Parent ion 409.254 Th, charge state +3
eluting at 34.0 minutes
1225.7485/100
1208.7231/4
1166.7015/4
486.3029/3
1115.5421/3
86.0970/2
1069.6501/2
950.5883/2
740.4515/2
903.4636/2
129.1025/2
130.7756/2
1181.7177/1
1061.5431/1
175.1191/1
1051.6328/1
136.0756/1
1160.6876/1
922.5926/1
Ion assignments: 175.1191: y1 +R; 486.3029: y4 +PLT; 1069.6501: y9; 740.4515: b6; 950.5883: b8 +PL; 1051.6328: b9 +T; 922.5926: a8; 1225.7485: parent; 86.0970: immonium L/I
Candidates:
1. RIRVSQPLTR 90%
Modified residues: none
Bonds covered: 4 of 9
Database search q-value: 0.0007
Organism: Homo sapiens

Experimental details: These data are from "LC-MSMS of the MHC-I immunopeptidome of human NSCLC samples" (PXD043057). Material from Homo sapiens was analysed. Experimental condition: material: lung tumor tissue; clinical group: non-small cell lung carcinoma; extract: MHC class I immunoprecipitation (W6/32), eluted peptides. The peptides were measured without protease digestion. MS used: orbitrap.